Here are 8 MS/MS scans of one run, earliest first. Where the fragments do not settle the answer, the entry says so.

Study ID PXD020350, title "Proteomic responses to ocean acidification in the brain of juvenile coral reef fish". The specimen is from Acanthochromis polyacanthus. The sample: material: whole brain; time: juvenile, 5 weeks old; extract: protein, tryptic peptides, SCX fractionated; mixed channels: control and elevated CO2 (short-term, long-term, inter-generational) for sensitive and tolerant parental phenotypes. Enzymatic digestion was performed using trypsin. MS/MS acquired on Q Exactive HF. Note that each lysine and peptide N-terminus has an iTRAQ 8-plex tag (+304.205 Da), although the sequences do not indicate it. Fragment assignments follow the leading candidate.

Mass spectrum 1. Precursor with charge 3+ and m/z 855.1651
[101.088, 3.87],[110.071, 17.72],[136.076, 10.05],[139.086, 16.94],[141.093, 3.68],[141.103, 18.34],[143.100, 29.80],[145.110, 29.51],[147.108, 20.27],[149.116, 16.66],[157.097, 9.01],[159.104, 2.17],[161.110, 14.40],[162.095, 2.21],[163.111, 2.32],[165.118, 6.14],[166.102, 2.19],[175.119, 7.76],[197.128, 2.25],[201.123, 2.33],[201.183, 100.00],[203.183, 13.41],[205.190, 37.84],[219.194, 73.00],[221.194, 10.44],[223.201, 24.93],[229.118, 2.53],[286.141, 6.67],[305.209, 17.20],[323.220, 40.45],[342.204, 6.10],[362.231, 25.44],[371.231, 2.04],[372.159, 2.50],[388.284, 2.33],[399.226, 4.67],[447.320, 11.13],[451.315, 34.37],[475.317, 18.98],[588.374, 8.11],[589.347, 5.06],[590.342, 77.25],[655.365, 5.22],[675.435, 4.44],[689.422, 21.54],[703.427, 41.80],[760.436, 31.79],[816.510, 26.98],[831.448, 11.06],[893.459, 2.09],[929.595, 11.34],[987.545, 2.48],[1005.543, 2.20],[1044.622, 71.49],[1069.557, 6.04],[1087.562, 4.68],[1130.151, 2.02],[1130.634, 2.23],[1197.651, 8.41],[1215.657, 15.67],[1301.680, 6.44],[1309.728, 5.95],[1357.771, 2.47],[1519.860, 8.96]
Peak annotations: 451.315: y1 +K; 1519.860: y11; 760.436: y11^2+; 475.317: b2 +AV; 590.342: b3 +D; 703.427: b4 +L; 816.510: b5 +L; 929.595: b6 +L; 1044.622: b7 +D; 447.320: a2; 675.435: a4; 286.141: int(LGN[Deamidated]); 342.204: int(DLL)
Plausible peptides:
1) AVDLLLDSEQIVQVLGN[Deamidated]K: very weak
2) AVDLLLDSEQ[Deamidated]IVQVLGNK: very weak
3) AVDLLLDSEQIVQ[Deamidated]VLGNK: very weak

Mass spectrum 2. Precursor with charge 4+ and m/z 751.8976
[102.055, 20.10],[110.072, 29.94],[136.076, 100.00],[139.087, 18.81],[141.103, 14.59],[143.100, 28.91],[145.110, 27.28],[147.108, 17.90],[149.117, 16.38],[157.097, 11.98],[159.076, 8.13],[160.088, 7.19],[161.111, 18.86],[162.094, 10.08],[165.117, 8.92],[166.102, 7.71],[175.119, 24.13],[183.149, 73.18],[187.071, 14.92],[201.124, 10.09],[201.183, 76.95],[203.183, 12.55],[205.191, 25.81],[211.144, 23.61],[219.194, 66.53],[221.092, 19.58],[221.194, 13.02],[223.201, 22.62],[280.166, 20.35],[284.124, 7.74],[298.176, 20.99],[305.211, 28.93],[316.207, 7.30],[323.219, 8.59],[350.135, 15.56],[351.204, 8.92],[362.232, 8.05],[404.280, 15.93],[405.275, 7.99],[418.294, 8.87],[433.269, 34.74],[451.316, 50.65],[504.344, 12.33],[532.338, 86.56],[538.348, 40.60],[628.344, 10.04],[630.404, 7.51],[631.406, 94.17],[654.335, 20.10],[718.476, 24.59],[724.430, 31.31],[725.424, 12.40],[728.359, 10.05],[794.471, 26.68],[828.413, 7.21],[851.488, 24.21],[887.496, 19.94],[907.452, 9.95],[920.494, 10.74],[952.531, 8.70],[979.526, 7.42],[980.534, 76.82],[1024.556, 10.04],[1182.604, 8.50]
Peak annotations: 451.316: y1 +K; 538.348: y2 +S; 724.430: y3 +W; 887.496: y4 +Y; 1024.556: y5 +H; 1182.604: y7 +GT; 728.359: y10^2+ +GTD; 828.413: y12^2+ +SL; 907.452: y14^2+ +SA; 362.232: b1 +G; 433.269: b2 +A; 532.338: b3 +V; 631.406: b4 +V; 794.471: b5 +Y; 851.488: b6 +G; 980.534: b7 +E; 405.275: a2; 504.344: a3; 952.531: a7; 159.076: int(SA); 183.149: int(PI-CO); 187.071: int(GE); 201.124: int(IS); 211.144: int(PI); 221.092: int(YG); 280.166: int(PIS-H2O); 284.124: int(GEP); 298.176: int(PIS); 350.135: int(YGE); 102.055: Imm-E; 110.072: Imm-H; 136.076: Imm-Y; 305.211: whole tag
Plausible peptides:
1) GAVVYGEPISASLGTDGTHYWSK selected as M+1: very strong

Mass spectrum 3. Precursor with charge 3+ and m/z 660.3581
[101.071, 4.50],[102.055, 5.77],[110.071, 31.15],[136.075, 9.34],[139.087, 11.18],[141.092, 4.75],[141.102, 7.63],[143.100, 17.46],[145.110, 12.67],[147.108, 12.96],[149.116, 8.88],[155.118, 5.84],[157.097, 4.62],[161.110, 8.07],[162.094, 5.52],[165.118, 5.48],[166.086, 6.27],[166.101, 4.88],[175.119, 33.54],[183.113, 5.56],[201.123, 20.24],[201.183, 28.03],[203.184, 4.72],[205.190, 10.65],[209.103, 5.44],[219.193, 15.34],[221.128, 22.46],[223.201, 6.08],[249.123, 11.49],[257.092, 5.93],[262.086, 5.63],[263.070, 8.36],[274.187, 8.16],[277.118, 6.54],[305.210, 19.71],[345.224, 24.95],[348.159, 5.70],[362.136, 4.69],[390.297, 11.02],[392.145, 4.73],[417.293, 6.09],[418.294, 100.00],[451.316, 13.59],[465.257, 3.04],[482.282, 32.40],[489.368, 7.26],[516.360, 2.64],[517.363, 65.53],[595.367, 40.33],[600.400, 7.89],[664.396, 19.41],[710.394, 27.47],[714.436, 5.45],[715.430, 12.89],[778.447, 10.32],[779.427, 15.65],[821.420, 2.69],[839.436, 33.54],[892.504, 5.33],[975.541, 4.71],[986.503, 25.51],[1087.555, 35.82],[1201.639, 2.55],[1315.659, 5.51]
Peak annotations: 175.119: y1 +R; 274.187: y2 +V; 345.224: y3 +A; 482.282: y4 +H; 595.367: y5 +I; 710.394: y6 +D; 839.436: y7 +E; 986.503: y8 +F; 1087.555: y9 +T; 1315.659: y11 +N[Deamidated]L; 418.294: b1 +L; 517.363: b2 +V; 664.396: b3 +M[Oxidation]; 779.427: b4 +N[Deamidated]; 892.504: b5 +L; 465.257: y4-NH3; 821.420: y7-H2O; 600.400: b3-CH4SO; 715.430: b4-CH4SO; 975.541: b6-H2O; 390.297: a1; 489.368: a2; 209.103: int(HA); 221.128: int(TF-CO); 249.123: int(TF); 263.070: int(M[Oxidation]N[Deamidated]); 277.118: int(FE); 362.136: int(VM[Oxidation]N[Deamidated]); 392.145: int(FED); 102.055: Imm-E; 110.071: Imm-H; 305.210: whole tag
Plausible peptides:
1) LVM[Oxidation]N[Deamidated]LTFEDIHAVR: very strong

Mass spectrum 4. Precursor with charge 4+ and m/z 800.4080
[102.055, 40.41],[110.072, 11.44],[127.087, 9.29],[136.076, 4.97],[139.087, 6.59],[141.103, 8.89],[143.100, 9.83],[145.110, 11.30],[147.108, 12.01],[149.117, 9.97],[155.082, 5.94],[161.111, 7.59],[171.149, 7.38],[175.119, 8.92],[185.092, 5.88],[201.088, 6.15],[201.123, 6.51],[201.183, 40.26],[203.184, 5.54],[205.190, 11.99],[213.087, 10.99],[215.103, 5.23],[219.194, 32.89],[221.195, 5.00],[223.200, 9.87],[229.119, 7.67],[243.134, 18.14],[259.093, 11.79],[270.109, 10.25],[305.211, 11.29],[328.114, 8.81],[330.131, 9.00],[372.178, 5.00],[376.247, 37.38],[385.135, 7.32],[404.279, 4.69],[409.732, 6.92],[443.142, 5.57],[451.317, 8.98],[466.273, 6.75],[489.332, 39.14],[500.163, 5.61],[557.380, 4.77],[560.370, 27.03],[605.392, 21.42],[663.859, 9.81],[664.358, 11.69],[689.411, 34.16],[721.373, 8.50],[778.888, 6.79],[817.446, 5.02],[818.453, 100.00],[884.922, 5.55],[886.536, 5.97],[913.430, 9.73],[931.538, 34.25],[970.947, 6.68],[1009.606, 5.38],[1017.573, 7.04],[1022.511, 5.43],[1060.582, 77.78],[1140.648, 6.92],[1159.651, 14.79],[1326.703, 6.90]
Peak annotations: 451.317: y1 +K; 605.392: y3 +PG; 1009.606: y6 +FTR; 1140.648: y7 +M; 1326.703: y9 +GE; 663.859: y9^2+; 721.373: y10^2+ +N[Deamidated]; 778.888: y11^2+ +D; 884.922: y13^2+ +PD; 913.430: y14^2+ +G; 970.947: y15^2+ +D; 376.247: b1 +A; 489.332: b2 +I; 560.370: b3 +A; 689.411: b4 +E; 818.453: b5 +E; 931.538: b6 +I; 1060.582: b7 +E; 1159.651: b8 +V; 127.087: int(GP-CO); 155.082: int(GP); 185.092: int(PD-CO); 201.088: int(AE); 201.123: int(EV-CO); 213.087: int(PD); 215.103: int(VD); 229.119: int(EV); 243.134: int(EI); 259.093: int(EE); 270.109: int(DGP); 328.114: int(PDD); 330.131: int(AEE); 372.178: int(EEI); 385.135: int(DGPD); 443.142: int(PDDN[Deamidated]); 500.163: int(PDDN[Deamidated]G); 102.055: Imm-E; 305.211: whole tag; 664.358: y9^2+ isotope
Plausible peptides:
1) AIAEEIEVVDGPDDN[Deamidated]GEMFTRPGK: very strong

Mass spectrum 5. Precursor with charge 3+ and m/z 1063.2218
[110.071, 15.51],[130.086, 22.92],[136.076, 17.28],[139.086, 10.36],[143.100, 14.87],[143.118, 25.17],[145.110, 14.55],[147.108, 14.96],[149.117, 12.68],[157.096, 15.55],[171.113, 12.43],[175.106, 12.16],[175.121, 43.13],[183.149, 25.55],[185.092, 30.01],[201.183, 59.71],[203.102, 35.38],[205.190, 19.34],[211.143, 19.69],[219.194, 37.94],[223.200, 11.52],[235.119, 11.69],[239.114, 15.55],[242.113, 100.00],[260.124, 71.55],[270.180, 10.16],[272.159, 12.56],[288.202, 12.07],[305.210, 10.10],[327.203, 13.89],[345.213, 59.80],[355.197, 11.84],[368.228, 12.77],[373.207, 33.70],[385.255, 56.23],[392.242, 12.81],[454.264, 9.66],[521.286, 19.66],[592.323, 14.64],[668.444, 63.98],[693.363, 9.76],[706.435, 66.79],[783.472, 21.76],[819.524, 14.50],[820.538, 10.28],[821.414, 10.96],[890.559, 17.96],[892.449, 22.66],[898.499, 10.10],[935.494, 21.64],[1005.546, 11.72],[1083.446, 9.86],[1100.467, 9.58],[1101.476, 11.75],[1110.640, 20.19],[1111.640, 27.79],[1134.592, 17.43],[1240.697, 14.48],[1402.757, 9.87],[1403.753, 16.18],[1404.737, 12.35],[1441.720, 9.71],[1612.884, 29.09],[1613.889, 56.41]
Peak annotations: 175.121: y1 +R; 288.202: y2 +L; 385.255: y3 +P; 668.444: y6 +GLI; 783.472: y7 +D; 898.499: y8 +D; 392.242: b1 +S; 521.286: b2 +E; 592.323: b3 +A; 693.363: b4 +T; 1005.546: b7 +QAL; 1134.592: b8 +E; 368.228: y3-NH3; 1441.720: b21-NH3^2+; 136.076: Imm-Y; 305.210: whole tag
Plausible peptides:
1) SEATQALELSEDDYKDDGLIPLR selected as M+1: very strong

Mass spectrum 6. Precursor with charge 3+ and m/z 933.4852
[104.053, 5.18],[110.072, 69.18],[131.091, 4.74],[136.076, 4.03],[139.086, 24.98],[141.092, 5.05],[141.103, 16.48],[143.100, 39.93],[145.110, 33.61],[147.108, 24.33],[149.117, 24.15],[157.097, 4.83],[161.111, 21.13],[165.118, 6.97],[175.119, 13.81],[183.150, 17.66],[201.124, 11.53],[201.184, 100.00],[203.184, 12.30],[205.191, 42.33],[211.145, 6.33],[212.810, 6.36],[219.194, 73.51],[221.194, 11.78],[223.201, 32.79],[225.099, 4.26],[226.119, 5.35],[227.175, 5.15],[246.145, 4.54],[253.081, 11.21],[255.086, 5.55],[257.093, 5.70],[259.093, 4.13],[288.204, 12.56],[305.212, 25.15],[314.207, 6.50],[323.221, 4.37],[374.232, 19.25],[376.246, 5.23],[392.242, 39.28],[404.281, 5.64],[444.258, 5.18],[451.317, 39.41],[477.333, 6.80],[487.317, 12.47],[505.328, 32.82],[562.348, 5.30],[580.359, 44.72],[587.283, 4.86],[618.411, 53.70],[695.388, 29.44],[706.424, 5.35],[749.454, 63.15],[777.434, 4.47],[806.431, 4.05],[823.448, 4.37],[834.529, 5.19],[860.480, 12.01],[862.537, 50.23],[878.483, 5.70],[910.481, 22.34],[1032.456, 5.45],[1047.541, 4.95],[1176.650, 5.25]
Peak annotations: 451.317: y1 +K; 580.359: y2 +E; 695.388: y3 +N[Deamidated]; 823.448: y4 +Q; 910.481: y5 +S; 1047.541: y6 +H; 392.242: b1 +S; 505.328: b2 +I; 618.411: b3 +I; 749.454: b4 +M; 862.537: b5 +L; 562.348: y2-H2O; 487.317: b2-H2O; 477.333: a2; 183.150: int(LP-CO); 211.145: int(LP); 225.099: int(HS); 227.175: int(II); 587.283: int(PIGGFD); 104.053: Imm-M; 110.072: Imm-H; 305.212: whole tag
Plausible peptides:
1) SIIMLPIGGFDDGMHSQN[Deamidated]EK: very strong

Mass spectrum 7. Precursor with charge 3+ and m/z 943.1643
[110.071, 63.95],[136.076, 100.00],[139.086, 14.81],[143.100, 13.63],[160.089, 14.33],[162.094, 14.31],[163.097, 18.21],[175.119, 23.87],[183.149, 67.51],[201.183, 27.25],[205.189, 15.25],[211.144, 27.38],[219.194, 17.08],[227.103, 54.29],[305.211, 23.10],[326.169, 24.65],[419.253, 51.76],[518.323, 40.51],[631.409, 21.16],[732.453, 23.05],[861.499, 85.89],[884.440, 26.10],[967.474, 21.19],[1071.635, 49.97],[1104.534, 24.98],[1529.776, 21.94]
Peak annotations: 175.119: y1 +R; 884.440: y7; 419.253: b1 +N; 518.323: b2 +V; 631.409: b3 +I; 732.453: b4 +T; 861.499: b5 +E; 1071.635: b7 +PI; 967.474: y8-CH4SO; 1104.534: y9-CH4SO; 183.149: int(PI-CO); 211.144: int(PI); 227.103: int(EP); 326.169: int(PEV); 110.071: Imm-H; 136.076: Imm-Y; 305.211: whole tag
Plausible peptides:
1) NVITEPIYPEVVHM[Oxidation]FAVNMFR selected as M+1: strong

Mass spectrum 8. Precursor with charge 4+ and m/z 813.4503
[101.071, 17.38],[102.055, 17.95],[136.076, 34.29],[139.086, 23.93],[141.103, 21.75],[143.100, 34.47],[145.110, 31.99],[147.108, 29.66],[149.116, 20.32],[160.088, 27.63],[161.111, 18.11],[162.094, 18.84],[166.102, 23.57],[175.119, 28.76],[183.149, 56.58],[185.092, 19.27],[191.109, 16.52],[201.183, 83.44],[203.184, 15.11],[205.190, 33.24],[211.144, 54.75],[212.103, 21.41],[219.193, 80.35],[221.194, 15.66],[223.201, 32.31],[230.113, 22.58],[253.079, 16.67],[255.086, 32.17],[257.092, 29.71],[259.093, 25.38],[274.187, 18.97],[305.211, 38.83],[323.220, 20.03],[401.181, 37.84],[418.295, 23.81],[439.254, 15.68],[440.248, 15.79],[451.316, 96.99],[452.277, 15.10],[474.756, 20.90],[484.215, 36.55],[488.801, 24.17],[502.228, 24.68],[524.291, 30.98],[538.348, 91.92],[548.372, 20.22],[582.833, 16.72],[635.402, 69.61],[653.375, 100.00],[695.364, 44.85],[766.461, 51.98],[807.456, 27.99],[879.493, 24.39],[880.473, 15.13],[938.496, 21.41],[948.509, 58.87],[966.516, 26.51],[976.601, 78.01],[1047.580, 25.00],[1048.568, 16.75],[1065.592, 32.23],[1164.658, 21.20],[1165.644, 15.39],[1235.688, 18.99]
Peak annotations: 451.316: y1 +K; 538.348: y2 +S; 653.375: y3 +D; 766.461: y4 +I; 976.601: y6 +PL; 488.801: y6^2+; 452.277: b1 +F; 695.364: b3 +QD; 879.493: b5 +IA; 966.516: b6 +S; 1065.592: b7 +V; 1164.658: b8 +V; 1235.688: b9 +A; 948.509: b6-H2O; 1047.580: b7-H2O; 1048.568: b7-NH3; 439.254: int(PLID); 101.071: Imm-Q; 102.055: Imm-E; 136.076: Imm-Y; 305.211: whole tag
Plausible peptides:
1) FQDIASVVALTQTYTTTEPLIDSK selected as M+1: very strong